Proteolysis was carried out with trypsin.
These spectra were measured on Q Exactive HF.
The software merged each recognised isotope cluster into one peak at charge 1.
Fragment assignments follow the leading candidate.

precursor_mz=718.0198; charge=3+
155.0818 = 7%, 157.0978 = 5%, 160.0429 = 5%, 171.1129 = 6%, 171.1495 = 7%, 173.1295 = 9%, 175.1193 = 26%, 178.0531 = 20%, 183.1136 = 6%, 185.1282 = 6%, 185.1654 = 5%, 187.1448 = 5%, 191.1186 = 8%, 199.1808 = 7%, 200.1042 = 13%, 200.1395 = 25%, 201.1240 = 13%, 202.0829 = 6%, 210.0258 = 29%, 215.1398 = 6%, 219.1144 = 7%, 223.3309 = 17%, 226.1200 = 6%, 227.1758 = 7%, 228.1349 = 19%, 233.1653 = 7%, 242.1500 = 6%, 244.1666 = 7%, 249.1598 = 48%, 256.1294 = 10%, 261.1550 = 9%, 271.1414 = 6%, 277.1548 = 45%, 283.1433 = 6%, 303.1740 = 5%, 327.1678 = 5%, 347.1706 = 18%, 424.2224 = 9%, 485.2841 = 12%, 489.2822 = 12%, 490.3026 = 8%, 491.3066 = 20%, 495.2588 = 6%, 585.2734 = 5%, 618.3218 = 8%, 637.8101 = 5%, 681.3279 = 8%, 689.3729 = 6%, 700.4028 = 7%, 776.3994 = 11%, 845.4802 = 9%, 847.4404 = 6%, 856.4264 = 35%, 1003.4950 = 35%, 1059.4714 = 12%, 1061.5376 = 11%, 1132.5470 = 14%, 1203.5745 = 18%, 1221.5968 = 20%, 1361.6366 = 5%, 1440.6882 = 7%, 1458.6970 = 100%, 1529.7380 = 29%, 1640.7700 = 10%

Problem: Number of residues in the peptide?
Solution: 19 amino acid residues.

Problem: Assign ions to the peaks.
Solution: 175.1193 -> y1, 191.1186 -> int FA-CO, 200.1042 -> int AQ, 200.1395 -> int VQ-CO, 219.1144 -> int FA, 228.1349 -> int VQ, 249.1598 -> a2, 256.1294 -> int APS, 271.1414 -> int AQA, 277.1548 -> b2, 303.1740 -> y2, 327.1678 -> int APSA, 347.1706 -> int FAQ, 424.2224 -> b3, 489.2822 -> y4, 495.2588 -> b4, 618.3218 -> y5, 637.8101 -> y11²⁺, 681.3279 -> y12²⁺, 856.4264 -> y7, 1003.4950 -> y8, 1132.5470 -> y9, 1203.5745 -> y10, 1361.6366 -> y12, 1440.6882 -> y13-H2O, 1458.6970 -> y13, 1529.7380 -> y14, 1640.7700 -> y15-NH3

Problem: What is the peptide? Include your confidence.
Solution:
  LYFAQAPSAAEFHTESVQR: almost certain, 99%

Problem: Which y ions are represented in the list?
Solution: y1, y2, y4, y5, y7, y8, y9, y10, y11, y12, y13 and y14.

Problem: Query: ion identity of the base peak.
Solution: m/z 1458.6970 = y13; the last 13 residues (PSAAEFHTESVQR), charge 1+.